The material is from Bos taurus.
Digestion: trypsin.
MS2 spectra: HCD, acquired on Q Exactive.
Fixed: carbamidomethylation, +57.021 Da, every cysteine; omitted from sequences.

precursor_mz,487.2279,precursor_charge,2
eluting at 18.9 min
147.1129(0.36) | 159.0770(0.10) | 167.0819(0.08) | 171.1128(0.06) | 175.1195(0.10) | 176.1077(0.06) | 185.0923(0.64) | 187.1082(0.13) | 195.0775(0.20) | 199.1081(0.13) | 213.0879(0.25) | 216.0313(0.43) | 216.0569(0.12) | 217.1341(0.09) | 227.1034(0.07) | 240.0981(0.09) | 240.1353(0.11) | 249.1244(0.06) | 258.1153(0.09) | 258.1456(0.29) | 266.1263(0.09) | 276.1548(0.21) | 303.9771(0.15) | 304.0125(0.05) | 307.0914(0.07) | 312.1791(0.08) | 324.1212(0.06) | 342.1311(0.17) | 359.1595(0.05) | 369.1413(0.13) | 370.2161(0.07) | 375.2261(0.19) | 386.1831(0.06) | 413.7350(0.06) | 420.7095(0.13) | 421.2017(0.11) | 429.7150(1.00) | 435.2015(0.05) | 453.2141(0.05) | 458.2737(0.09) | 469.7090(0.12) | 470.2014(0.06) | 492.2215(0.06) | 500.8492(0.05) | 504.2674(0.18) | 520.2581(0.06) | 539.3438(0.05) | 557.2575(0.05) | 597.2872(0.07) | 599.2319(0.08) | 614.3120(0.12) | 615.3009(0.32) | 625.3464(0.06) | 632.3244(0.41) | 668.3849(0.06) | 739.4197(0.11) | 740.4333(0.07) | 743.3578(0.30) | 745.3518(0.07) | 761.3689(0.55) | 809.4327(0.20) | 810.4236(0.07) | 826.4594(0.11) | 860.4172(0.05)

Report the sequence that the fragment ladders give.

With m/z 487.2279 and charge 2+, the precursor has a neutral mass of 972.441 Da.

y ladder (C-terminus first), start = water + proton (19.018):
y1 147.1129: +128.0951 = K
y2 276.1548: +129.0419 = E
y3 375.2261: +99.0713 = V
y4 504.2674: +129.0413 = E
y5 632.3244: +128.0570 = Q
y6 761.3689: +129.0445 = E
Beyond the last y ion, up to the whole peptide (MH+): 212.08 = tentatively D + P, order unknown

b series, N-terminal residue first, counted from a proton (1.007):
b2 213.0879: +212.0806 = tentatively D + P, order unknown
b3 342.1311: +129.0432 = E
b5 599.2319: +257.1008 = tentatively A + W, or C(+57.02) + P, or E + Q, order unknown
From the final b ion to the full peptide (MH+, water subtracted): 356.21 = unidentified residues

Together the steps give [212.0806]EQEVEK, with each open stretch written as its mass.

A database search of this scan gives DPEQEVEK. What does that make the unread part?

DP accounts for the 212.0806 gap (calc. 212.080).
Peptide mass: 972.440 Da (calculated).

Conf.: near certain, 99%
Annotation:
y(1): 147.1129
y(2): 276.1548
y(3): 375.2261
y(4): 504.2674
y(5): 632.3244
y(6): 761.3689
y(7)^2: 429.7150
b(2): 213.0879
b(3): 342.1311
b(5): 599.2319
y(2)-H2O: 258.1456
y(5)-H2O: 614.3120
y(5)-NH3: 615.3009
y(6)-H2O: 743.3578
y(7)-H2O^2: 420.7095
y(7)-NH3^2: 421.2017
b(2)-H2O: 195.0775
b(3)-H2O: 324.1212
a(2): 185.0923
int(PE-CO): 199.1081
int(PE): 227.1034